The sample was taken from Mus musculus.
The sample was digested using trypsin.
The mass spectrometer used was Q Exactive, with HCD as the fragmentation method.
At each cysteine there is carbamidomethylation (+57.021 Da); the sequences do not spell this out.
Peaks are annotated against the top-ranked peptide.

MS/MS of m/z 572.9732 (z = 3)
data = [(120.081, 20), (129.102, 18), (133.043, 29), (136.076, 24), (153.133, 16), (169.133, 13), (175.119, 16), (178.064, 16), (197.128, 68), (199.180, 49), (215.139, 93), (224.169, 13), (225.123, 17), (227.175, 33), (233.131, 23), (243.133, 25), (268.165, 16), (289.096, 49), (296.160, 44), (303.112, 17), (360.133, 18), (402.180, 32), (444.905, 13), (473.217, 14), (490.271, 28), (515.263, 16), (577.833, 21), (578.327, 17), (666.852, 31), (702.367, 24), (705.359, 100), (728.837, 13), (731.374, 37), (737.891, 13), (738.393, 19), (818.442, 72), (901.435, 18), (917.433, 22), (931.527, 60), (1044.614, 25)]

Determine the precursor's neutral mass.
Subtract 1.00728 from the m/z and multiply the result by 3: 1715.898 Da.

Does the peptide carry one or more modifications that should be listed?
Affirmative: a heavy SILAC label on K15.

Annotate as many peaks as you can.
y1 = 153.133 | y2 = 224.169 | y4 = 490.271 | y6 = 705.359 | y7 = 818.442 | y8 = 931.527 | y9 = 1044.614 | y11 2+ = 666.852 | y12 2+ = 702.367 | y13 2+ = 737.891 | b2 = 243.133 | y10-H2O 2+ = 577.833 | y10-NH3 2+ = 578.327 | b2-H2O = 225.123 | b3-H2O = 296.160 | a2 = 215.139 | int LL-CO = 199.180 | int LL = 227.175 | int CQ = 289.096 | int AAC = 303.112 | int ACQ = 360.133 | int CQL = 402.180 | int ACQL = 473.217 | int CQLL = 515.263 | immonium C(cam) = 133.043 | y13 2+ iso1 = 738.393

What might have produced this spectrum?
ELAACQLLISQHEAK(+6) 99%

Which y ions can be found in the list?
y1, y2, y4, y6, y7, y8, y9, y11, y12 and y13.